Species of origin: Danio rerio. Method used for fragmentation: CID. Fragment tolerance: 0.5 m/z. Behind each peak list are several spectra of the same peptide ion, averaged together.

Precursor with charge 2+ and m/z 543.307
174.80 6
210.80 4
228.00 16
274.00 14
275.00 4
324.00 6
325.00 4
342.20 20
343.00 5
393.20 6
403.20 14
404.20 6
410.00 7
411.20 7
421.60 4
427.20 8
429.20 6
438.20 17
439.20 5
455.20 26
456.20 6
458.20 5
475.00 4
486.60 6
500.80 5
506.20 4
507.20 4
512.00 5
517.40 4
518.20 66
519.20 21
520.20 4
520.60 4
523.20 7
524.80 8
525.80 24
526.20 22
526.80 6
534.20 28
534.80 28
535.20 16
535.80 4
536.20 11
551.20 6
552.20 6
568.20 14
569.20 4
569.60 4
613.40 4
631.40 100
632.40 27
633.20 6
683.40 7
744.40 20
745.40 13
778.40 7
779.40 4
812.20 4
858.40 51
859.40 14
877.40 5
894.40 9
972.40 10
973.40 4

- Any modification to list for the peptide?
  No modifications to list.

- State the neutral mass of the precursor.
  It is 1084.599 Da, since (m/z − 1.00728) × 2 gives that value.

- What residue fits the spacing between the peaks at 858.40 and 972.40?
  The match is asparagine (N): gap 114.00, residue mass 114.04.

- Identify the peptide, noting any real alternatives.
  {"LNNLLQQSR": "99%"}

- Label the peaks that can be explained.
  518.20 (y4) | 631.40 (y5) | 744.40 (y6) | 858.40 (y7) | 972.40 (y8) | 228.00 (b2) | 342.20 (b3) | 455.20 (b4) | 568.20 (b5) | 613.40 (y5-H2O) | 324.00 (b3-H2O) | 438.20 (b4-NH3) | 551.20 (b5-NH3) | 894.40 (b8-NH3) | 427.20 (a4) | 534.20 (precursor-H2O(2+)) | 439.20 (b4-NH3 13C) | 456.20 (b4 13C) | 519.20 (y4 13C) | 569.20 (b5 13C) | 632.40 (y5 13C) | 859.40 (y7 13C) | 973.40 (y8 13C)

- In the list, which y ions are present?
  y4, y5, y6, y7 and y8.

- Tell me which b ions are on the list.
  b2, b3, b4 and b5.

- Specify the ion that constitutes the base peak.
  Peak m/z 631.40 -> y5: the last 5 residues (LQQSR), charge 1+.

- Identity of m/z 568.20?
  Peak at m/z 568.20, assigned b5: the first 5 residues (LNNLL), charge 1+.